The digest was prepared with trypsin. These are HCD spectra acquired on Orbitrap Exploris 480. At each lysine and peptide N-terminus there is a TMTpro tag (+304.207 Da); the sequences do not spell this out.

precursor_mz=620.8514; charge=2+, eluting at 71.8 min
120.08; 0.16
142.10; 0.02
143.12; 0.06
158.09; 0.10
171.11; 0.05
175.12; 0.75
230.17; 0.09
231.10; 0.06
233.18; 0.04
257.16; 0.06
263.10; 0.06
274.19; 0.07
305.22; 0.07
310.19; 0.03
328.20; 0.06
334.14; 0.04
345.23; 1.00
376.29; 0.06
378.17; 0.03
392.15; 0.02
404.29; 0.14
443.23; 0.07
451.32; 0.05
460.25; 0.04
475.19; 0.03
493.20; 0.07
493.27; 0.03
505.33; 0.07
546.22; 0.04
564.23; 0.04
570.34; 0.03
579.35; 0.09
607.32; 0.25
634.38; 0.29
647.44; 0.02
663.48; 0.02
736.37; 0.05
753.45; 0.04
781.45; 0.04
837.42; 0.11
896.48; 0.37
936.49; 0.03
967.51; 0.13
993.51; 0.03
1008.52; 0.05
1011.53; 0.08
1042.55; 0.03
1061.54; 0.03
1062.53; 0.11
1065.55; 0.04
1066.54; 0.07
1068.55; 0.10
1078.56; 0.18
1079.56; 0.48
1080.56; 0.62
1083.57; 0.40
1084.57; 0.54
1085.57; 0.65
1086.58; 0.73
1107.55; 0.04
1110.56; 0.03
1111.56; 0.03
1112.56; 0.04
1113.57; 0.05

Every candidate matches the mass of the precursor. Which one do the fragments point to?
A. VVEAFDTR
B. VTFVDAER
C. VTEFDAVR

VTEFDAVR, option C. The counts of b and y ions that match are 3 for A, 5 for B and 13 for C.

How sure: confident
What each peak is: {"immonium F": 120.08, "int. AV-CO": 143.12, "y1-NH3": 158.09, "int. AV": 171.11, "y1": 175.12, "int. TE": 231.10, "y2-NH3": 257.16, "int. FD": 263.10, "y2": 274.19, "whole tag": 305.22, "y3-NH3": 328.20, "int. FDA": 334.14, "y3": 345.23, "a1": 376.29, "int. TEF": 378.17, "int. EFD": 392.15, "b1": 404.29, "y4-NH3": 443.23, "y4": 460.25, "int. TEFD": 493.20, "b2": 505.33, "y5": 607.32, "b3": 634.38, "y6": 736.37, "a4": 753.45, "b4": 781.45, "y7": 837.42, "b5": 896.48, "b6": 967.51}